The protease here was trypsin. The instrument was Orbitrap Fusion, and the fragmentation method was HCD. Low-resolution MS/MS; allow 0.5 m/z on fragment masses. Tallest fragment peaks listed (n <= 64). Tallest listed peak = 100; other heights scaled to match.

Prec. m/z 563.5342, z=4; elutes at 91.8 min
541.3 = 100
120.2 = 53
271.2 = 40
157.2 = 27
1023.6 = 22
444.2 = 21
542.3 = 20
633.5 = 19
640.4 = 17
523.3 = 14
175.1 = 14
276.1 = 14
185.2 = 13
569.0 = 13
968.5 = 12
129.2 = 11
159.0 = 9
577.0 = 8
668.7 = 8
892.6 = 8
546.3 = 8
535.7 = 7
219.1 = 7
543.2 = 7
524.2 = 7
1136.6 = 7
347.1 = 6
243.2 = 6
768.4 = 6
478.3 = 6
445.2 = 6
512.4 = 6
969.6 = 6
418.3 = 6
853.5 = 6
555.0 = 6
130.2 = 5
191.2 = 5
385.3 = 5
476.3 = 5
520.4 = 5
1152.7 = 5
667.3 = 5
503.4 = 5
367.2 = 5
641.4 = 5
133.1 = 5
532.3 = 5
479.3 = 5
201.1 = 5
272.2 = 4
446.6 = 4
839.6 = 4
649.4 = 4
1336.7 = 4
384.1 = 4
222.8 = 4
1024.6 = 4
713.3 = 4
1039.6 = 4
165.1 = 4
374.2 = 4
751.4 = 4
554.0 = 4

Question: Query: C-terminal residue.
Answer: The residue is arginine (R).

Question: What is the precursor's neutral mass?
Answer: With 1.00728 as the proton mass, (m/z − 1.00728) × 4 = 2250.108 Da.

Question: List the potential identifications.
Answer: {"ALLDAAHEAMLEAFQVPPGDR": 0.99}

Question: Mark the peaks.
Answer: 541.3 y5; 120.2 imm F; 271.2 y5²⁺; 157.2 a2; 1023.6 b10; 444.2 y4; 542.3 y5 13C; 633.5 b12²⁺; 640.4 y6; 523.3 y5-H2O; 175.1 y1; 185.2 b2; 569.0 b11²⁺; 968.5 y9-H2O or y18-H2O²⁺; 524.2 y5-H2O 13C; 1136.6 b11; 768.4 y7; 445.2 y4 13C; 512.4 b10²⁺; 503.4 b10-H2O²⁺; 641.4 y6 13C; 1336.7 b13; 222.8 y4²⁺; 1024.6 b10 13C; 751.4 y7-NH3

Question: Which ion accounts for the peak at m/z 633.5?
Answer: The peak at m/z 633.5 is assigned to b12²⁺, which represents the first 12 residues (ALLDAAHEAMLE), charge 2+.

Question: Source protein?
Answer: Tautomerase family protein (BK022_19260, A0A1S1P173), residues 19 to 39; it is shared, with other genes numbering 1.

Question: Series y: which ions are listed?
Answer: y1, y4, y5, y6 and y7.